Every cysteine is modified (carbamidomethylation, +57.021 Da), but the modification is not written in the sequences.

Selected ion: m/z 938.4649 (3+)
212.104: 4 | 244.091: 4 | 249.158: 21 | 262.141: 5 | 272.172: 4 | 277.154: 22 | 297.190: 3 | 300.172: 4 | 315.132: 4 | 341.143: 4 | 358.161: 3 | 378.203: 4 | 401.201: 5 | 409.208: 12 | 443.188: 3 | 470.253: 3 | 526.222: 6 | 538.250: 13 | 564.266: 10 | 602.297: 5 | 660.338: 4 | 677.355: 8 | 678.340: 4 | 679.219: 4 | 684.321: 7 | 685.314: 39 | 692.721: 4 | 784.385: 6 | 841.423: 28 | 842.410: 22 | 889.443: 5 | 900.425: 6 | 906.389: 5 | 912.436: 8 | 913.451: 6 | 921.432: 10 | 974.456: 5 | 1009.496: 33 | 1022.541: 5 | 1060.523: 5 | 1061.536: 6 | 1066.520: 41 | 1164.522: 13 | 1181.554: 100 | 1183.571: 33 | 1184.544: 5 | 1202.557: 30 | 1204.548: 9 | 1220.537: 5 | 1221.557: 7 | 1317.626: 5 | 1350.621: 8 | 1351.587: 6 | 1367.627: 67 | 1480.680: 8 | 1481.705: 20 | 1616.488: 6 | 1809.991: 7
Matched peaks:
262.141 → y(2) +DK
409.208 → y(3) +F
538.250 → y(4) +E
685.314 → y(5) +F
784.385 → y(6) +V
841.423 → y(7) +G
912.436 → y(8) +A
1009.496 → y(9) +P
1066.520 → y(10) +G
1181.554 → y(11) +N[Deamidated]
1367.627 → y(12) +W
684.321 → y(12)++
1350.621 → y(24)++
277.154 → b(2) +LY
378.203 → b(3) +T
564.266 → b(5) +DA
677.355 → b(6) +I
1164.522 → y(11)-NH3
974.456 → b(9)-NH3
1202.557 → b(11)-H2O
249.158 → a(2)
244.091 → int(NE)
300.172 → int(LW)
315.132 → int(NEA)
341.143 → int(N[Deamidated]GPA)
401.201 → int(TDAI)
443.188 → int(NEAQ)
Call: LYTDAINEAQTILWN[Deamidated]GPAGVFEFDK [99%]
Mods: deamidation on N15
Elemental formula: C130H189N29O41
Precursor mass error: +4.7 ppm
Explained intensity: 69%
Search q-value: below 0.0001
From protein: Phosphoglycerate kinase (SMACR_03048, A0A8S8ZW14)
Protein positions: 323-347
Taxon: Sordaria macrospora
Residues whose order the peaks leave open: D4-A5, N7-L13, D24-K25

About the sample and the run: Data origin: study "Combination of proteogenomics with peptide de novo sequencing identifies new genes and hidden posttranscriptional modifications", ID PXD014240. Origin (species): Sordaria macrospora. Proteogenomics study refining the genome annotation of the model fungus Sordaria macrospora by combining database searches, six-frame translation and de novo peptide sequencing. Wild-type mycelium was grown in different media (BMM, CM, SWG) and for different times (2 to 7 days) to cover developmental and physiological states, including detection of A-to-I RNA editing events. Digestion protease: trypsin.